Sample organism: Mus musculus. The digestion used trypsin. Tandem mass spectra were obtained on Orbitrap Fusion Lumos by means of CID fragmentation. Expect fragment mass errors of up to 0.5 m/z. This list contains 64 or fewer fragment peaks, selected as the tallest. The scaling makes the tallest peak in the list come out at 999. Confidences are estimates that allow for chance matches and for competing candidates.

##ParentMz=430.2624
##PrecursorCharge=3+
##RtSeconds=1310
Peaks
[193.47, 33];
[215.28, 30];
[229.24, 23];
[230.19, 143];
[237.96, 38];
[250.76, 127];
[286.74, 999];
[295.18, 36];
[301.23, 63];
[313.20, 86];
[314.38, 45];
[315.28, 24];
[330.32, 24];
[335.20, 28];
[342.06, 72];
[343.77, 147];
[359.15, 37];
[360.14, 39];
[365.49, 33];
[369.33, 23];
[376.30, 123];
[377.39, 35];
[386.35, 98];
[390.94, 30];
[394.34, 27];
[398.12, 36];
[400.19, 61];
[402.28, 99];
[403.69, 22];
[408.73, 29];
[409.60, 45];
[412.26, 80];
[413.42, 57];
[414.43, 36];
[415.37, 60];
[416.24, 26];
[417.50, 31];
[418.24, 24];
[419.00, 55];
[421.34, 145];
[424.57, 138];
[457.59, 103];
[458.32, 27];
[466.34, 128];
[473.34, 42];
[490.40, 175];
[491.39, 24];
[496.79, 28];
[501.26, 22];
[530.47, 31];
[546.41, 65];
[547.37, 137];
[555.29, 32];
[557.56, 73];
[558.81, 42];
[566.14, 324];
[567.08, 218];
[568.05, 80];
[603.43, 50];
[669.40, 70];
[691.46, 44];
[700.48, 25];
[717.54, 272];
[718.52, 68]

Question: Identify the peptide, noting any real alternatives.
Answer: [TMT6plex]-RADNLNK[TMT6plex]
How sure: almost certain, 99%

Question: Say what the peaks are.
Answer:
  286.74 b3(2+)
  343.77 b4(2+)
  376.30 y1
  377.39 y1 isotope
  386.35 b1
  424.57 precursor-H2O(3+)
  457.59 b6(2+)
  490.40 y2
  491.39 y2 isotope
  603.43 y3
  717.54 y4
  718.52 y4 isotope

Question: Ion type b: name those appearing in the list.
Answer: b1, b3, b4 and b6.

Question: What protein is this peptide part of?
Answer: Serine--tRNA ligase, cytoplasmic (Sars1, P26638), residues 49 to 55.

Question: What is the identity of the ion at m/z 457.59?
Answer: m/z 457.59 is assigned as b6(2+), that is, the first 6 residues (RADNLN), charge 2+.

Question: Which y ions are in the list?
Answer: y1, y2, y3 and y4.